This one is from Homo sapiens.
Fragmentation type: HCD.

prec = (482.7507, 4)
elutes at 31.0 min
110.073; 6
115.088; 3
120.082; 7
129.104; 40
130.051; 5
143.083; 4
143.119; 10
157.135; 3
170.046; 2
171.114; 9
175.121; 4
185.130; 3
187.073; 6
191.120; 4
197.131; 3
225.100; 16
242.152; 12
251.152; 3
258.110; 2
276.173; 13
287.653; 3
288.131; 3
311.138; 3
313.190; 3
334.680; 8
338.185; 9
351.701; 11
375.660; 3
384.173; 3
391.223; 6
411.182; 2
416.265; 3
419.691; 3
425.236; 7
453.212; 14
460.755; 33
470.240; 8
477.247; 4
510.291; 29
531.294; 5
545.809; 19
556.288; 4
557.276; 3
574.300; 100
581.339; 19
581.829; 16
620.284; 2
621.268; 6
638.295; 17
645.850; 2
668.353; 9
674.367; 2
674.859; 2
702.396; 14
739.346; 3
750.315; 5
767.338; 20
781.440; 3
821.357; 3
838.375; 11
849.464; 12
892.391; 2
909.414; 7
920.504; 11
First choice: SHLDQGEAAVAFKPTSNR
Match probability: 99%
Modifications: none
Chemical formula: C82H130N26O28
Precursor error: +9.8 ppm
Explained intensity: 77%
Cleavages seen: 14 of 17
Protein match: Epidermal growth factor receptor kinase substrate 8 (EPS8, Q12929)
Position in protein: 502-519
Taxon: Homo sapiens
Observed mass: 1926.974 Da
Residues whose order the peaks leave open: S1-H2, T15-N17
Peaks accounted for: 110.073 imm. H | 115.088 int(AA-CO) | 120.082 imm. F | 143.083 int(AA) | 143.119 int(AV-CO) | 171.114 int(AV) | 175.121 y1 | 187.073 int(GE) | 225.100 b2 | 242.152 int(AAV) | 251.152 int(HL) | 258.110 int(GEA) | 276.173 int(FK) | 287.653 y5(2+) | 311.138 b6-NH3(2+) | 313.190 int(AAVA) | 338.185 b3 | 351.701 y6(2+) | 375.660 b7-NH3(2+) | 384.173 b7(2+) | 411.182 b8-NH3(2+) | 419.691 b8(2+) | 425.236 y7(2+) | 453.212 b4 | 460.755 y8(2+) | 477.247 y4 | 510.291 y9(2+) | 545.809 y10(2+) | 556.288 y5-H2O | 557.276 y5-NH3 | 574.300 y5 | 620.284 b6-H2O | 621.268 b6-NH3 | 638.295 b6 | 645.850 y12(2+) | 674.367 y13(2+) | 702.396 y6 | 739.346 a7 | 750.315 b7-NH3 | 767.338 b7 | 821.357 b8-NH3 | 838.375 b8 | 849.464 y7 | 892.391 b9-NH3 | 909.414 b9 | 920.504 y8